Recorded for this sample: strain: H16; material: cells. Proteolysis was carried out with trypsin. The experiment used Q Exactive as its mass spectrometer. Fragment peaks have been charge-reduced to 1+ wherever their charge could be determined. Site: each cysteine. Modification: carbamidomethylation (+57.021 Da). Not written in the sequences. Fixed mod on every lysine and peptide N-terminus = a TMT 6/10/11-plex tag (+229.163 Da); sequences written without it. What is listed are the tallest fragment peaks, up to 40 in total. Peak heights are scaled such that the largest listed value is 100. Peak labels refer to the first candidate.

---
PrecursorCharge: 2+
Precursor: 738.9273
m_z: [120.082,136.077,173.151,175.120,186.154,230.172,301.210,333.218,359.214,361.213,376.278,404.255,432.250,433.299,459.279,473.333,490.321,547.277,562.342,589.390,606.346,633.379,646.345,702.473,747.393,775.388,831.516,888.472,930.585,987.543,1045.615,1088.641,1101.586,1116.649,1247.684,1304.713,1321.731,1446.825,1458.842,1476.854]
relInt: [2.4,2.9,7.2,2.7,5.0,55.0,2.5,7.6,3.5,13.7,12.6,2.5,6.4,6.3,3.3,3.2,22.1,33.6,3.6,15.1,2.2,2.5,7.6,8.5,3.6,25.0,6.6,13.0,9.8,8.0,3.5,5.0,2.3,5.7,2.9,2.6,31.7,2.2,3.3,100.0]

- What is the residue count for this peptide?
  10 residues.

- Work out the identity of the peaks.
  y1+ (376.278), y2+ (433.299), y3+ (490.321), y4+ (589.390), y5+ (702.473), y6+ (831.516), y7+ (930.585), y8+ (1045.615), y9+ (1116.649), b1+ (361.213), b2+ (432.250), b3+ (547.277), b4+ (646.345), b5+ (775.388), b6+ (888.472), b7+ (987.543), b9+ (1101.586), a1+ (333.218), a2+ (404.255), a5+ (747.393), parent+ (1476.854), intact tag (230.172)

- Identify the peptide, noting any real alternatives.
  MADVEIVGGK
Assignment confidence: 99%

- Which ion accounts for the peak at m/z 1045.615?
  The signal at m/z 1045.615 is annotated y8+: the last 8 residues (DVEIVGGK), charge 1+.